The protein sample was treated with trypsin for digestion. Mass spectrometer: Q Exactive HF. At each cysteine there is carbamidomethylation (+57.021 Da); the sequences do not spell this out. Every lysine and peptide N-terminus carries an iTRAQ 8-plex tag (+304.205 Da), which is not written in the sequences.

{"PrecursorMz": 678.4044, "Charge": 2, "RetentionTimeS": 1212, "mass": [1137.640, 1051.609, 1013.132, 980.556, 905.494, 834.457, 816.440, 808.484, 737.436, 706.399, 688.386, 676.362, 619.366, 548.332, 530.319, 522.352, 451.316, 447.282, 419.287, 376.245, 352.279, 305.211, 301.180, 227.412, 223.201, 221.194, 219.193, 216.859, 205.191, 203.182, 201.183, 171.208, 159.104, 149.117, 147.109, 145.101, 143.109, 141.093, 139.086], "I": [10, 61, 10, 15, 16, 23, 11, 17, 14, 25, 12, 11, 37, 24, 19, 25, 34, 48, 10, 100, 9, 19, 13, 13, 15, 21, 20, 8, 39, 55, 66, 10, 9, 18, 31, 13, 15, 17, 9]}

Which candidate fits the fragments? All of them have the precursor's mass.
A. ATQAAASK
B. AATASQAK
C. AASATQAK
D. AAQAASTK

B = AATASQAK. Matched b and y ions per candidate: 4 for A, 12 for B, 8 for C and 5 for D.

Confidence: very strong, 99%
Fragment assignments:
  376.245 b1
  447.282 b2
  619.366 b4
  451.316 y1
  522.352 y2
  706.399 b5
  548.332 b3
  834.457 b6
  305.211 cleaved tag
  530.319 b3-18
  808.484 y5
  905.494 b7
  980.556 y7
  737.436 y4
  688.386 b5-18
  816.440 b6-18
  419.287 a2